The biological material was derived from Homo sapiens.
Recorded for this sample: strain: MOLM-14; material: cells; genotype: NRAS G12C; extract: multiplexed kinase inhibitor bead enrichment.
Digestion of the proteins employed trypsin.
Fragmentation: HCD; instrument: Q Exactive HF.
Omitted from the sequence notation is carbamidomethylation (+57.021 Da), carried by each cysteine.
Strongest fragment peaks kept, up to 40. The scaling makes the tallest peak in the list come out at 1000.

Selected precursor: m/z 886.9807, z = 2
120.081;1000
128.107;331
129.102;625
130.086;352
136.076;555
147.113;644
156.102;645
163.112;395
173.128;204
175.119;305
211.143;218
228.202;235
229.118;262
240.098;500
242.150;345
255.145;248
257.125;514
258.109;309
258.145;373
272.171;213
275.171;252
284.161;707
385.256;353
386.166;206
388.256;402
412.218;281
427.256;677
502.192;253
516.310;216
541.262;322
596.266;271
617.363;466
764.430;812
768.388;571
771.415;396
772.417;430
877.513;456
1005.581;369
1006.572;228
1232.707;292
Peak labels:
147.113  y1
275.171  y2
388.256  y3
516.310  y4
617.363  y5
764.430  y6
877.513  y7
1005.581  y8
1232.707  y10
156.102  b1
284.161  b2
412.218  b3
541.262  b4
768.388  b6
129.102  y1-H2O
130.086  y1-NH3
258.145  y2-NH3
128.107  a1
240.098  int. QE-H2O
242.150  int. LQ
257.125  int. QQ
258.109  int. QE
386.166  int. QQE
120.081  immonium F
Rank 1: (ac)-LQQENLQIFTQLQK (confidence 0.90)
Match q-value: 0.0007; Precursor neutral mass: 1771.947 Da; Residues whose order the peaks leave open: N5-L6